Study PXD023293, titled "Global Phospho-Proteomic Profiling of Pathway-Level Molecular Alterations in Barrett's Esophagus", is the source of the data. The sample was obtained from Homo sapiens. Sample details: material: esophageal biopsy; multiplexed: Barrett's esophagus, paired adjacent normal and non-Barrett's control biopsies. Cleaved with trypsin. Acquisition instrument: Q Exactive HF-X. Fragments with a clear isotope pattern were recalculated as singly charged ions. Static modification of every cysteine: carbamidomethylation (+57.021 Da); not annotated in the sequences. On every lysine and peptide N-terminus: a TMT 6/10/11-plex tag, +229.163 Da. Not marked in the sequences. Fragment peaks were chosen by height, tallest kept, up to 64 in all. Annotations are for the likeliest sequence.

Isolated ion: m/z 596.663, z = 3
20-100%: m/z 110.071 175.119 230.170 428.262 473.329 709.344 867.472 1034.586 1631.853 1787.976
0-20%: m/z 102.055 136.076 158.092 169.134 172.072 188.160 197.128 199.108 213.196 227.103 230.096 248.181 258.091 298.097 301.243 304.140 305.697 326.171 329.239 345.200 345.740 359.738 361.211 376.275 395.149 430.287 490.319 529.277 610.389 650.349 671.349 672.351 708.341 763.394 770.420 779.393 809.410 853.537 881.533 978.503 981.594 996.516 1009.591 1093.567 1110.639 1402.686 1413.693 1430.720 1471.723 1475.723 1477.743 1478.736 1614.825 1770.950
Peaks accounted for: 102.055 = imm E, 136.076 = imm Y, 230.170 = whole tag, 359.738 = b2²⁺, 361.211 = b1, 376.275 = y1, 490.319 = y2, 650.349 = y3, 779.393 = y4, 853.537 = a3, 881.533 = b3, 981.594 = a4, 1009.591 = b4, 1787.976 = precursor
Match: MKYQECNK
Est. probability: 90%
Mods: only the fixed ones
Calculated monoisotopic mass: 1786.9678 Da
Bond coverage: 7 of 7
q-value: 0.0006
From protein: Serine/threonine-protein phosphatase 5 (PPP5C, P53041)
Protein positions: 134-141
Protein's organism: Homo sapiens
Measured neutral mass: 1786.967 Da
Order taken from the database: none